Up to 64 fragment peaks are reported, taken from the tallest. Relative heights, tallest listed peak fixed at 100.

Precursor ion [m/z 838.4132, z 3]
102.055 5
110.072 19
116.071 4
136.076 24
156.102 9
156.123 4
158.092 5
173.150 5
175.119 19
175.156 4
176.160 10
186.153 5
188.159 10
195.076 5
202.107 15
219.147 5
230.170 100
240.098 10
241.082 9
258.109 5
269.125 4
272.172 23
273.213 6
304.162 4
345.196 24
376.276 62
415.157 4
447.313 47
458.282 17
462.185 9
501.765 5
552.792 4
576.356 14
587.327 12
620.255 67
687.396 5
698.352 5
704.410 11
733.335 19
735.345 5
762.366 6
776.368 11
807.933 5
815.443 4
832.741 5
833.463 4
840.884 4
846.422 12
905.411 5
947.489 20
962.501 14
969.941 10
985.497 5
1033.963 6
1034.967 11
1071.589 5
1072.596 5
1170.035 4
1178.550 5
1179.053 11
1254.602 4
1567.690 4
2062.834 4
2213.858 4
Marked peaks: y(1)+ (376.276), y(2)+ (447.313), y(3)+ (576.356), y(4)+ (704.410), y(5)+ (833.463), y(6)+ (962.501), y(8)+ (1254.602), y(13)++ (947.489), b(1)+ (345.196), b(3)+ (620.255), b(4)+ (733.335), b(5)+ (846.422), b(6)++ (501.765), b(10)++ (776.368), b(11)++ (840.884), b(12)++ (905.411), b(14)++ (1033.963), y(5)-H2O+ (815.443), b(6)-NH3+ (985.497), p-NH3+++ (832.741), int EQ-H2O (240.098), int EQ (258.109), imm E (102.055), imm Y (136.076), whole tag (230.170)
Peptide call: (+229.16)-DC(+57.02)DLLREQYEEEQEAK(+229.16)
Match confidence: secure, 99%
Chemical formula: C100[13C]8H171N25[15N]2O39S | Monoisotopic mass: 2512.2157 Da | Share of listed intensity explained: 62% | Bonds covered: 12 of 15 | Termini: one end was not made by the enzyme

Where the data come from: Species of origin: Mus musculus. Experimental condition: strain: C57BL/6 background; material: tibialis anterior muscle; health: mixed: healthy and Duchenne muscular dystrophy models; time: 80 weeks of age; multiplexed genotypes: wild type, mdx, mdx52 (3 mice each); fraction: IEF fraction 17. Cleaved with trypsin. Instrument: Q Exactive, HCD.